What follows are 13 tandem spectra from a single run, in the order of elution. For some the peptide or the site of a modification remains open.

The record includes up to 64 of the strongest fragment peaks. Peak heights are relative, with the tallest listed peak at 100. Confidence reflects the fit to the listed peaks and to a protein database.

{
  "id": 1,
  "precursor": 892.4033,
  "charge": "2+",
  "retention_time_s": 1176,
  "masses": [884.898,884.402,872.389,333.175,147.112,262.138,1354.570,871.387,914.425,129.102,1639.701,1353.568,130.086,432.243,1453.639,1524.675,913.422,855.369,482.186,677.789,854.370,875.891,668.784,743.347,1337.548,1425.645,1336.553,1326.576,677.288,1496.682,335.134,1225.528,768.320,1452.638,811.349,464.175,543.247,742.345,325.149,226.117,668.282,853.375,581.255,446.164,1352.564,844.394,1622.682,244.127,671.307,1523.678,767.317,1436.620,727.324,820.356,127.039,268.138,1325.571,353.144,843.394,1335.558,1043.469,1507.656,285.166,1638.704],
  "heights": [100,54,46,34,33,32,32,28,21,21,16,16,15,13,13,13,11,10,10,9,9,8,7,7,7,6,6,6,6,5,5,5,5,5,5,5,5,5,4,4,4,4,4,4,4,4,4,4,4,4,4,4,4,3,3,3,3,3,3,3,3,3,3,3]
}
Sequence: QREEQAEPD(-18.01)GTEVADK
Match confidence: toss-up, 50%
Also possible: QREEQAEPDGT(-18.01)EVADK [long shot, 25%]; QREEQAEPDGTE(-18.01)VADK [long shot, 10%]
Positional isomers that this scan does not fully resolve.
Fragment annotation for the leading candidate: 129.102: y1-H2O, 130.086: y1-NH3, 147.112: y1, 244.127: y2-H2O, 262.138: y2, 268.138: b2-NH3, 285.166: b2, 333.175: y3, 353.144: int(PD(-18.01)GT), 432.243: y4, 482.186: int(PD(-18.01)GTE), 543.247: b4, 581.255: int(PD(-18.01)GTEV), 671.307: b5, 677.288: y13-NH3^2, 677.789: y13-NH3^2 isotope, 742.345: b6, 843.394: a7, 853.375: b7-H2O, 871.387: b7, 913.422: y9, 1352.564: b12, 1353.568: y13-NH3, 1638.704: y15-NH3

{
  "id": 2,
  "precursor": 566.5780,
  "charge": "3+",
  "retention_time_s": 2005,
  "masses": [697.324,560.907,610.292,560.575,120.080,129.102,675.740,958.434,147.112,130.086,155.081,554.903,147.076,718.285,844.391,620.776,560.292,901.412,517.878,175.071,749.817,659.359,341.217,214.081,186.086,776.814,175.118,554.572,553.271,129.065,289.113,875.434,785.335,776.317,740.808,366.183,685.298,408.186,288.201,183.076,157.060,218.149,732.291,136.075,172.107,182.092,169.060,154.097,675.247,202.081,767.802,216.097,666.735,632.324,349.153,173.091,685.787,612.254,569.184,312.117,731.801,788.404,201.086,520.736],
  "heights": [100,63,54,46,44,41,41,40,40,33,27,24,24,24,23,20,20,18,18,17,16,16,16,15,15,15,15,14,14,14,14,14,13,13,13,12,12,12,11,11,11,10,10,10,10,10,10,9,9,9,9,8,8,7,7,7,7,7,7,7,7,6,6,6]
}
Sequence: QAEEAEEQSNVNLAK with a calcium ion in place of two protons (+37.947 Da); the site is not settled
Match confidence: very likely, 90%
Also possible: none in contention
Fragment annotation: 129.102: y1-H2O, 130.086: y1-NH3, 147.112: y1, 172.107: a2, 182.092: b2-H2O, 183.076: b2-NH3, 218.149: y2, 312.117: b3-NH3, 520.736: y9^2, 560.575: precursor-H2O^3, 560.907: precursor-NH3^3, 620.776: y11^2, 685.298: y12^2, 740.808: y13-H2O^2, 749.817: y13^2, 785.335: y14^2

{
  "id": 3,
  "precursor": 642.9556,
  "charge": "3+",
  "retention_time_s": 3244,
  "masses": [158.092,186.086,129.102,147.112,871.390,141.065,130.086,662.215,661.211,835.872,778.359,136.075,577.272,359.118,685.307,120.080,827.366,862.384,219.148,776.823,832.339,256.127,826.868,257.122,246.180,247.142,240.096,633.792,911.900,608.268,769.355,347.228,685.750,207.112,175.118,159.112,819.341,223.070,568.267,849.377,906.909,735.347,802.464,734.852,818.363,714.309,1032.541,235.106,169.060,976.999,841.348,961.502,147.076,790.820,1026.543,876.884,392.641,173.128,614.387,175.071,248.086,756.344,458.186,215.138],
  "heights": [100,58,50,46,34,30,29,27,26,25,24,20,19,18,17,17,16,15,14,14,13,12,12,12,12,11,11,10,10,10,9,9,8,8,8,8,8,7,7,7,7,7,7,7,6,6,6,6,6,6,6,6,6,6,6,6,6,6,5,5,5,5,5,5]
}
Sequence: NAADSVSEPSESTGPITVK, carrying a calcium ion in place of two protons (+37.947 Da) at an undetermined site
Match confidence: very likely, 90%
Also possible: none in contention
From protein: Titin (Ttn, A2ASS6)
Fragment annotation: 129.102: y1-H2O, 130.086: y1-NH3, 147.112: y1, 158.092: a2, 169.060: b2-NH3, 186.086: b2, 215.138: int(IT), 240.096: b3-NH3, 246.180: y2, 256.127: int(TGP), 257.122: b3, 347.228: y3, 568.267: y11-H2O^2, 577.272: y11^2, 614.387: y6, 685.307: y13^2, 769.355: y15-H2O^2, 778.359: y15^2, 802.464: y8, 826.868: y16-H2O^2, 827.366: y16-NH3^2, 835.872: y16^2, 862.384: y17-H2O^2, 906.909: y18^2

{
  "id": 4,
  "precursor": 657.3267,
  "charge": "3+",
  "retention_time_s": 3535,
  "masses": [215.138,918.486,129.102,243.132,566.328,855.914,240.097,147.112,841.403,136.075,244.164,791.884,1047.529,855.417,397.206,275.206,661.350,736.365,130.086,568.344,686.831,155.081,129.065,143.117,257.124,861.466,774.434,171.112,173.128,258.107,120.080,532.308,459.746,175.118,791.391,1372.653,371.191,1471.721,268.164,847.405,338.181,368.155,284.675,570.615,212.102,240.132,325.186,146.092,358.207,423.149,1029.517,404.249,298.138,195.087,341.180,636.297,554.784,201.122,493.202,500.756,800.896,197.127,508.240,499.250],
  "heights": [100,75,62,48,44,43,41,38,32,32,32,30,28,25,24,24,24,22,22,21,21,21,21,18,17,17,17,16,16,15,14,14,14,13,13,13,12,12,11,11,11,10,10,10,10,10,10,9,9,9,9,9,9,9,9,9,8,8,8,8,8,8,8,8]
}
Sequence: LEQQVD(-18.01)DLEGSLEQEKK
Match confidence: toss-up, 45%
Also possible: LEQQVDD(-18.01)LEGSLEQEKK [toss-up, 45%]
Positional isomers that this scan does not fully resolve.
Fragment annotation for the leading candidate: 129.102: y1-H2O, 130.086: y1-NH3, 147.112: y1, 173.128: int(SL-CO), 201.122: int(SL), 215.138: a2, 240.097: int(EQ-H2O), 243.132: b2, 257.124: int(QQ), 258.107: int(EQ), 275.206: y2, 371.191: b3, 404.249: y3, 459.746: y8^2, 499.250: b4, 532.308: y4, 661.350: y5, 686.831: y12^2, 736.365: y13^2, 774.434: y6, 791.391: y14-H2O^2, 791.884: y14-NH3^2, 855.417: y15-H2O^2, 855.914: y15-NH3^2, 861.466: y7, 918.486: y8, 1029.517: y9-H2O, 1047.529: y9, 1372.653: y12, 1471.721: y13

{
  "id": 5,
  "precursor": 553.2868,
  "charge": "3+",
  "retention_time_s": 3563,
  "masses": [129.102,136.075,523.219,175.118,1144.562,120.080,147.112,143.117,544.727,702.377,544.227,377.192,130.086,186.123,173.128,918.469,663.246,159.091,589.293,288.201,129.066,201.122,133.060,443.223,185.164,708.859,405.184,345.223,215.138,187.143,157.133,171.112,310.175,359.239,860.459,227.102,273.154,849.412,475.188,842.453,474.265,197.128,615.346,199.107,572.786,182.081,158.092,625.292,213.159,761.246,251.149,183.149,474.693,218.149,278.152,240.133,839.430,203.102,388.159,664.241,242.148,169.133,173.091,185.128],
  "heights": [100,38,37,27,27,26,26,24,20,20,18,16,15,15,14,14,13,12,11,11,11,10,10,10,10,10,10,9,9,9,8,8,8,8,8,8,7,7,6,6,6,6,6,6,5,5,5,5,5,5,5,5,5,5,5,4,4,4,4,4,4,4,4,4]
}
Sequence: AGISGKPEPT(-18.01)IEWYK
Match confidence: toss-up, 45%
Also possible: AGISGKPE(-18.01)PTIEWYK [long shot, 35%]
Positional isomers that this scan does not fully resolve.
Fragment annotation for the leading candidate: 129.066: b2, 129.102: y1-H2O, 130.086: y1-NH3, 136.075: imm. Y, 147.112: y1, 159.091: imm. W, 242.148: b3, 273.154: int(SGK), 310.175: y2, 572.786: y9^2, 625.292: y4, 708.859: y12^2, 918.469: y7, 1144.562: y9

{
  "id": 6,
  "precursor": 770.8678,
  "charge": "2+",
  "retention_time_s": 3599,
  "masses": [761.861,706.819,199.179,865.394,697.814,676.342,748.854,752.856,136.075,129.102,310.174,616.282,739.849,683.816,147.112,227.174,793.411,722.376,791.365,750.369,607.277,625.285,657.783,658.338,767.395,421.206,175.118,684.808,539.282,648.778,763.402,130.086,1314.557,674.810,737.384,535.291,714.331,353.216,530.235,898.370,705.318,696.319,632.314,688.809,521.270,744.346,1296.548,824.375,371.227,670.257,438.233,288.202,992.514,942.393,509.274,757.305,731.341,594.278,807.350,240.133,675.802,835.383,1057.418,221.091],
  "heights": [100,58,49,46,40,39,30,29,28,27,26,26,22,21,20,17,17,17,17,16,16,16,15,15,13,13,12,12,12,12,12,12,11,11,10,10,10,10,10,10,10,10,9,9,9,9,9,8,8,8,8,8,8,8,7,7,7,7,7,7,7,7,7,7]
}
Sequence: LLGSIDIDHTQYK + a calcium ion in place of two protons (+37.947 Da) (site open)
Match confidence: very likely, 90%
Also possible: none in contention
Fragment annotation: 129.102: y1-H2O, 130.086: y1-NH3, 136.075: imm. Y, 147.112: y1, 199.179: a2, 227.174: b2, 310.174: y2, 353.216: b4-H2O, 371.227: b4, 421.206: y3-NH3, 438.233: y3, 521.270: y4-H2O, 530.235: int(HTQY), 539.282: y4, 607.277: b11-H2O^2, 616.282: b11^2, 648.778: y11-H2O^2, 657.783: y11^2, 676.342: y5, 688.809: b12-H2O^2, 697.814: b12^2, 705.318: y12-H2O^2, 714.331: y12^2, 722.376: a7, 750.369: b7, 761.861: precursor-H2O^2, 791.365: y6, 865.394: b8, 1057.418: y8, 1296.548: y11-H2O, 1314.557: y11

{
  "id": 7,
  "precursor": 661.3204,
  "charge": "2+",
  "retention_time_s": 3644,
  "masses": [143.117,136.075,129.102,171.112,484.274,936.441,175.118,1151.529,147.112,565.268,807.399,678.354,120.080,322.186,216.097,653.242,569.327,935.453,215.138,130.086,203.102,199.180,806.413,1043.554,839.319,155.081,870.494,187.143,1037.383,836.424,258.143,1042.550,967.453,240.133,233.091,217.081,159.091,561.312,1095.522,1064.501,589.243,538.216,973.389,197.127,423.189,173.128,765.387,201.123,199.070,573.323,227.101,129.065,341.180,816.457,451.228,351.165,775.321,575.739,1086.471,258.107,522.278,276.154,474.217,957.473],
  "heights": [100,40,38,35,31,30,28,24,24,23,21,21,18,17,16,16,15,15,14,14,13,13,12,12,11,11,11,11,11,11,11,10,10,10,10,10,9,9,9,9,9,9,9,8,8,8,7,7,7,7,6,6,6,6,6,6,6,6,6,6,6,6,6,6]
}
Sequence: GLSQ(+0.98)EQLNEFR
Match confidence: toss-up, 55%
Also possible: GLSQEQ(+0.98)LNEFR [toss-up, 40%]
Positional isomers that this scan does not fully resolve.
From protein: Alpha-actinin-3 (Actn3, O88990)
Fragment annotation for the leading candidate: 120.080: imm. F, 143.117: a2, 171.112: b2, 175.118: y1, 240.133: b3-H2O, 258.143: b3, 322.186: y2, 451.228: y3, 565.268: y4, 678.354: y5, 806.413: y6, 935.453: y7, 1064.501: y8, 1151.529: y9

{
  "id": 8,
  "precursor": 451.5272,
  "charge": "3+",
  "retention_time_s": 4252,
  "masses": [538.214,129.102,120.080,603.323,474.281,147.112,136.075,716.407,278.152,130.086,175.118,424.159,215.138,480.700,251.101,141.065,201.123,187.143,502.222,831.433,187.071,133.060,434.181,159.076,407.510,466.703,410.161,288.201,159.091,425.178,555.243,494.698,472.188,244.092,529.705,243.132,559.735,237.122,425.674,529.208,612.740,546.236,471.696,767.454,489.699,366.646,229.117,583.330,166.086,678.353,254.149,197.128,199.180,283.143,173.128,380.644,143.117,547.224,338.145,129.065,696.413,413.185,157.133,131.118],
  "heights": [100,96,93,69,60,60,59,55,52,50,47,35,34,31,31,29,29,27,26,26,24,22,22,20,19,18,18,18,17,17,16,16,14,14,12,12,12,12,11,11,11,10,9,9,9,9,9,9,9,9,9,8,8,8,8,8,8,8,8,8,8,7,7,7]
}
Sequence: no confident match

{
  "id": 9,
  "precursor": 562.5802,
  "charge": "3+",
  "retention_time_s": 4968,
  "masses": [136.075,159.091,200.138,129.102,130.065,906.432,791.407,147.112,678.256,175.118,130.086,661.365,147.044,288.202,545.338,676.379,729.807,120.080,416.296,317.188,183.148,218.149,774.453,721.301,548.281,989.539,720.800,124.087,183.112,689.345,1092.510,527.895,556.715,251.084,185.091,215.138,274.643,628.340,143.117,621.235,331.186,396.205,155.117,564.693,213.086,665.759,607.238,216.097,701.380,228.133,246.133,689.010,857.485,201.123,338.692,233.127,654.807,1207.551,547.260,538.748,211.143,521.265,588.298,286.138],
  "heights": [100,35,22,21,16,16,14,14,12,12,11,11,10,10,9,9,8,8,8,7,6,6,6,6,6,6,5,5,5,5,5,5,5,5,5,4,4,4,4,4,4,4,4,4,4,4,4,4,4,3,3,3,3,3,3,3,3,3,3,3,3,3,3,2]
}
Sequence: NLTEEMAGLDENIAK, carrying a calcium ion in place of two protons (+37.947 Da) at an undetermined site
Match confidence: toss-up, 40%
Also possible: none in contention
Fragment annotation: 129.102: y1-H2O, 130.086: y1-NH3, 147.112: y1, 200.138: a2, 201.123: y2-NH3, 218.149: y2, 228.133: b2, 720.800: y13-H2O^2, 721.301: y13-NH3^2, 729.807: y13^2

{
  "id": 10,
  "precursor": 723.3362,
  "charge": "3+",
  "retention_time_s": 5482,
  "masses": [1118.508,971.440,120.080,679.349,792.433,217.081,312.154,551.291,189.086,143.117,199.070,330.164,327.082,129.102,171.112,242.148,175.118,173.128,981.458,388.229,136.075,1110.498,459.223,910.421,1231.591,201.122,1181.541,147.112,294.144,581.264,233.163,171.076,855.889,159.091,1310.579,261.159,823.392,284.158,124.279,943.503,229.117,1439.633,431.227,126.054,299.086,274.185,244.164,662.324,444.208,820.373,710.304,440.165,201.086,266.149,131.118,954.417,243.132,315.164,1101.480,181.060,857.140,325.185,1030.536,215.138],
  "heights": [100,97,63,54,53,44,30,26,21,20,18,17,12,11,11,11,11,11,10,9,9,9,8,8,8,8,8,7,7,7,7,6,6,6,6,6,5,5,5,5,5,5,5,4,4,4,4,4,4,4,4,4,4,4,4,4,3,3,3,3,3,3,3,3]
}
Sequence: SELQASLEEAEASLEHEE(-18.01)GK
Match confidence: toss-up, 60%
Also possible: SELQASLEEAEASLEHE(-18.01)EGK [long shot, 30%]
Positional isomers that this scan does not fully resolve.
From protein: Myosin-4 (Myh4, Q5SX39)
Fragment annotation for the leading candidate: 129.102: y1-H2O, 147.112: y1, 189.086: a2, 199.070: b2-H2O, 217.081: b2, 312.154: b3-H2O, 315.164: y3, 330.164: b3, 444.208: y4, 581.264: y5, 710.304: y6, 820.373: y15^2, 823.392: y7, 855.889: y16^2, 910.421: y8, 981.458: y9, 1110.498: y10, 1181.541: y11, 1310.579: y12, 1439.633: y13

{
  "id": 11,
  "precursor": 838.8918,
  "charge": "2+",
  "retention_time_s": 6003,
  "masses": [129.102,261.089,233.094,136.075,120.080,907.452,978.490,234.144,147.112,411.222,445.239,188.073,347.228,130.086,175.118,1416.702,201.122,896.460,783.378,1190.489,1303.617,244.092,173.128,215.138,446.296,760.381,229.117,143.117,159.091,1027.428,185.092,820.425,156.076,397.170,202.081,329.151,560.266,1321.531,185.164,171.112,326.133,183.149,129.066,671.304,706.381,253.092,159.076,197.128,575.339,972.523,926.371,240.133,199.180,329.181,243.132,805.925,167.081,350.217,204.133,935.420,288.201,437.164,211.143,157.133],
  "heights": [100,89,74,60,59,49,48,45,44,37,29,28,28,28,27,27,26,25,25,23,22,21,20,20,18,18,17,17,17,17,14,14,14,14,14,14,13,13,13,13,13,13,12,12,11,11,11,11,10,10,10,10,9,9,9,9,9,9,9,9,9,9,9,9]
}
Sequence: MEID(-18.01)DLASNMEVISK
Match confidence: toss-up, 45%
Also possible: MEIDD(-18.01)LASNMEVISK [toss-up, 45%]
Positional isomers that this scan does not fully resolve.
From protein: Myosin-1 (Myh1, Q5SX40)
Fragment annotation for the leading candidate: 129.102: y1-H2O, 130.086: y1-NH3, 147.112: y1, 233.094: a2, 234.144: y2, 261.089: b2, 326.133: int(ID(-18.01)D), 347.228: y3, 397.170: int(D(-18.01)DLA), 446.296: y4, 575.339: y5, 706.381: y6, 820.425: y7, 907.452: y8, 978.490: y9, 1303.617: y12, 1416.702: y13

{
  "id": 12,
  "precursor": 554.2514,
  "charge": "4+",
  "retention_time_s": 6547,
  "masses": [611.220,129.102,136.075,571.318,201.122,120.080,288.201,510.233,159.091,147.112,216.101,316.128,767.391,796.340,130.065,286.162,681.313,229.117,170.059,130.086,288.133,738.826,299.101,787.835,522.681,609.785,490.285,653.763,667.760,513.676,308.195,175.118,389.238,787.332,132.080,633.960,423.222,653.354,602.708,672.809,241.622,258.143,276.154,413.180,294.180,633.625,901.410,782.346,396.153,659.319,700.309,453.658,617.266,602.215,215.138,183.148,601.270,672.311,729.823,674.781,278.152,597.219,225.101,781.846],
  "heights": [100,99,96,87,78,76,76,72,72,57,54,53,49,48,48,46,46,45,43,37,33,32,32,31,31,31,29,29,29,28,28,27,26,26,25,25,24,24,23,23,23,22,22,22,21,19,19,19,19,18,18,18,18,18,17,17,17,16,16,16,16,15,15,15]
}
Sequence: WEPPLDDGGSEIINYTLEK + a calcium ion in place of two protons (+37.947 Da) (site open)
Match confidence: very likely, 90%
Also possible: none in contention
From protein: Titin (Ttn, A2ASS6)
Fragment annotation: 129.102: y1-H2O, 130.086: y1-NH3, 136.075: imm. Y, 147.112: y1, 159.091: imm. W, 258.143: y2-H2O, 276.154: y2, 288.133: a2, 308.195: int(PPL), 316.128: b2, 389.238: y3, 413.180: b3, 423.222: int(PPLD), 490.285: y4, 510.233: b4, 653.354: y5, 672.311: y12-H2O^2, 672.809: y12-H2O^2 isotope, 681.313: y12^2, 729.823: y13-H2O^2, 738.826: y13^2, 767.391: y6, 787.332: y14-H2O^2, 787.835: y14-H2O^2 isotope, 796.340: y14^2, 901.410: y16^2

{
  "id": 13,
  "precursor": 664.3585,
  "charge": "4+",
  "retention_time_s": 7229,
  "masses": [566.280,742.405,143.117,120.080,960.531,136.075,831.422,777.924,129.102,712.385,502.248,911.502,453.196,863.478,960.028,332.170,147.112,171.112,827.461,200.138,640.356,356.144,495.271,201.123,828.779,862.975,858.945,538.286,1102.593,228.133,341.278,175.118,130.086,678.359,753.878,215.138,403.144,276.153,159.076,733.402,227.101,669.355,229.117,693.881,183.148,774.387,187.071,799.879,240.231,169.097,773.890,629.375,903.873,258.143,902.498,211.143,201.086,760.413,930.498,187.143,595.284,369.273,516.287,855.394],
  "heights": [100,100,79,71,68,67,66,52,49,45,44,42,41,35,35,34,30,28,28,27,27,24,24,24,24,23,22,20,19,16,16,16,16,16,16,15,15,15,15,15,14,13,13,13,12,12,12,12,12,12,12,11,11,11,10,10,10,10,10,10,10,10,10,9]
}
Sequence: not identified

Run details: The sample material stems from Mus musculus. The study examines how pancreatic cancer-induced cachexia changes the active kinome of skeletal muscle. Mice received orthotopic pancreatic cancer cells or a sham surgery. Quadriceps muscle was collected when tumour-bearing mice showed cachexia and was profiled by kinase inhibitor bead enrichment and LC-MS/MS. Quadriceps lysate (1 mg protein) enriched on multiplexed kinase inhibitor beads, then reduced, alkylated and digested with trypsin; C18 cleanup; nanoLC C18 120-min gradient; Orbitrap data-dependent acquisition with HCD. Conditions of this sample: strain: C57BL/6J; material: quadriceps muscle; extract: multiplexed kinase inhibitor bead enrichment. Digestion of the proteins employed trypsin. Run on Q Exactive HF, fragmented with HCD.